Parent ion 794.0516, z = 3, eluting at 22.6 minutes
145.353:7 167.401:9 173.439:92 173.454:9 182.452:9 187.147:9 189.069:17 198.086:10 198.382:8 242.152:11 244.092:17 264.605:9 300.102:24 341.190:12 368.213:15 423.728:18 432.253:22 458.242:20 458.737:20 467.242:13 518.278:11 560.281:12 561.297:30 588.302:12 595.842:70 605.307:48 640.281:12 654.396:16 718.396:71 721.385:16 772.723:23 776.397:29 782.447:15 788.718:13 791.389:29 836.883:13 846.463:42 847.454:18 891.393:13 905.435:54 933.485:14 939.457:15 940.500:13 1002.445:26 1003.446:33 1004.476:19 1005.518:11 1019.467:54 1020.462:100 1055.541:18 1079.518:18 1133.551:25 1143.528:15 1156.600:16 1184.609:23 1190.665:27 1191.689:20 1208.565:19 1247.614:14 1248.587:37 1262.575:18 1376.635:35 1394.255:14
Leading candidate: M(ox)RTLSLQSANEIN(deam)NTEEREK
Assignment confidence: 0.85
Could also be: M(ox)RTLSLQSAN(deam)EINNTEEREK 0.05
Positional isomers that this scan does not fully resolve.
Precursor error: -0.3 ppm
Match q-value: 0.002
Protein's organism: Clostridioides difficile
Residues the ladder does not order: M1-L4, T15-E16, R18-K20
Interpreted peaks (top candidate): y3 at 432.253 | y4 at 561.297 | y6 at 791.389 | y7 at 905.435 | y8 at 1020.462 | y9 at 1133.551 | y10 at 1262.575 | y11 at 1376.635 | b4 at 518.278 | b5 at 605.307 | b6 at 718.396 | b7 at 846.463 | b7 2+ at 423.728 | b8 at 933.485 | b8 2+ at 467.242 | b11 at 1247.614 | y8-H2O at 1002.445 | y8-NH3 at 1003.446 | b6-CH4SO at 654.396 | b8-H2O 2+ at 458.242 | b8-NH3 2+ at 458.737 | parent-CH4SO 3+ at 772.723 | int LQ at 242.152 | int NE at 244.092

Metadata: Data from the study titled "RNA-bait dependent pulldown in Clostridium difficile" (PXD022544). Biological source: Clostridioides difficile 630. Cleaved with trypsin. How were the spectra acquired? On Orbitrap Fusion, using HCD.